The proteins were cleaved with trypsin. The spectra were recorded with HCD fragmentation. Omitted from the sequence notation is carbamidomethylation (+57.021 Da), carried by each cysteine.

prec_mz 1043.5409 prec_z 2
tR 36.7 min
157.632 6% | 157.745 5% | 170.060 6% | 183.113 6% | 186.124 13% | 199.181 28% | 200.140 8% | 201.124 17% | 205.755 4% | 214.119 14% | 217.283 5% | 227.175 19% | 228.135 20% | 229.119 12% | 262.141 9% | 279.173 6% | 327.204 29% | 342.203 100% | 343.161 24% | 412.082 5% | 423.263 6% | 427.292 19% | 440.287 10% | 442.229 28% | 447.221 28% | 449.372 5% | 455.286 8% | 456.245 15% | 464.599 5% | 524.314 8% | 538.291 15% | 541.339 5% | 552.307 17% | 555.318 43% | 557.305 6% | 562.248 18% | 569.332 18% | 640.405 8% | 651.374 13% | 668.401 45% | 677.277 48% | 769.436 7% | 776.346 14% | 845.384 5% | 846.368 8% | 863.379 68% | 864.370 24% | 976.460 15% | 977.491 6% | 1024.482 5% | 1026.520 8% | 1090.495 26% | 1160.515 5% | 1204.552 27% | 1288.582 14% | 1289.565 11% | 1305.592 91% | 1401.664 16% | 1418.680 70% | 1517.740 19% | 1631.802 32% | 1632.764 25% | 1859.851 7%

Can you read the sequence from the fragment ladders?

Taking the precursor at m/z 1043.5409 with its charge of 2+, we get a neutral mass of 2085.067 Da.

We read the y series from the C-terminus, starting from water plus a proton (19.018):
y2 262.141: +243.123 = a gap that could be D + K, or R + S
y4 447.221: +185.080 = a gap that could be A + N, or G + Q
y5 562.248: +115.027 = D
y6 677.277: +115.029 = D
y7 776.346: +99.069 = V
y8 863.379: +87.033 = S
y9 976.460: +113.081 = L/I
y10 1090.495: +114.035 = N
y11 1204.552: +114.057 = N
y12 1305.592: +101.040 = T
y13 1418.680: +113.088 = L/I
y14 1517.740: +99.060 = V
y15 1631.802: +114.062 = N
Mass difference, last y ion to MH+: 454.27 = a gap that this step does not resolve

b-ion series, N-terminus onward, starting at 1.007 (a proton):
b2 227.175: +226.168 = a gap consistent with L/I + L/I
b3 342.203: +115.028 = D
b4 455.286: +113.083 = L/I
b5 569.332: +114.046 = N
b6 668.401: +99.069 = V

Sequence with mass gaps: (226.168 Da)DLNVLTNNLSVDD(185.080 Da)(243.123 Da). Read L as L or I.

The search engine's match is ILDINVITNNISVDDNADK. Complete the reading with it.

- IL: calculated 226.168, observed 226.168
- NA: calculated 185.080, observed 185.080
- DK: calculated 243.122, observed 243.123
The whole peptide comes to 2085.059 Da, against 2085.067 measured.

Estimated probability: 0.99
Fragment assignments: y2 (262.141) | y4 (447.221) | y5 (562.248) | y6 (677.277) | y7 (776.346) | y8 (863.379) | y9 (976.460) | y10 (1090.495) | y11 (1204.552) | y12 (1305.592) | y13 (1418.680) | y14 (1517.740) | y15 (1631.802) | b2 (227.175) | b3 (342.203) | b4 (455.286) | b5 (569.332) | b6 (668.401) | y12-NH3 (1288.582) | y13-NH3 (1401.664) | b5-NH3 (552.307) | b6-NH3 (651.374) | a2 (199.181) | a4 (427.292) | a5 (541.339) | a6 (640.405) | IS-H2O internal (183.113) | NV-CO internal (186.124) | IN-CO internal (200.140) | IS internal (201.124) | NV internal (214.119) | IN internal (228.135) | LD internal (229.119) | INV internal (327.204) | DIN internal (343.161) | INVI internal (440.287) | DINV internal (442.229) | LDIN internal (456.245)